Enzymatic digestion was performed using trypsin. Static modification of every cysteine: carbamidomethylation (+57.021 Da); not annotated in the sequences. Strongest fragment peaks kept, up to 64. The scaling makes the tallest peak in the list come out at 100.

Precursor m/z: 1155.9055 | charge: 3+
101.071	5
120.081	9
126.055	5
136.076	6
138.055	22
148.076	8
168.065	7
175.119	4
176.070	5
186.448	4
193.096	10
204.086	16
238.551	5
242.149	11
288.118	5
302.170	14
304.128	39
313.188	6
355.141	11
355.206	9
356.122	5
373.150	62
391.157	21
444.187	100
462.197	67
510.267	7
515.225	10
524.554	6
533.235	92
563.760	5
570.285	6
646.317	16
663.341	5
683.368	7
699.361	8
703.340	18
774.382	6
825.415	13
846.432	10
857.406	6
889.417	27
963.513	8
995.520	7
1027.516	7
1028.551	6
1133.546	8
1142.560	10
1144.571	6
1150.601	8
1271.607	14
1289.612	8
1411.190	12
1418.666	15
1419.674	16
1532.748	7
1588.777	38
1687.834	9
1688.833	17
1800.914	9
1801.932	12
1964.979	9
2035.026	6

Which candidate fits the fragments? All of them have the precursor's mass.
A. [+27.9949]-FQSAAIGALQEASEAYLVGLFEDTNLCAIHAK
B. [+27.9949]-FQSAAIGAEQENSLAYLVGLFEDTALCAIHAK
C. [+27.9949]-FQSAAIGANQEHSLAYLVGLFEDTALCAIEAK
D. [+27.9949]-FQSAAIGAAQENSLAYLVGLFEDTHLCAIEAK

Option A: [+27.9949]-FQSAAIGALQEASEAYLVGLFEDTNLCAIHAK. Number of matched b and y ions: 19 for A, 10 for B, 8 for C and 8 for D.

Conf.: high, 90%
Annotated peaks: b4-H2O = 444.187; b5 = 533.235; b4 = 462.197; b3-H2O = 373.150; b2 = 304.128; y14 = 1588.777; b3 = 391.157; b7 = 703.340; y15 M+1 = 1688.833; y12 M+1 = 1419.674; b6 = 646.317; y12 = 1418.666; y11 = 1271.607; y16 M+1 = 1801.932; int. LQ = 242.149; y10 = 1142.560; b5-H2O = 515.225; imm(F) = 120.081; y15 = 1687.834; y3 = 355.206; y16 = 1800.914; y6 = 699.361; a1 = 148.076; y9 = 1027.516; imm(Y) = 136.076; b8 = 774.382; y18 = 2035.026; b11 = 1144.571; int. ALQ = 313.188; imm(Q) = 101.071; int. EAS = 288.118; b1 = 176.070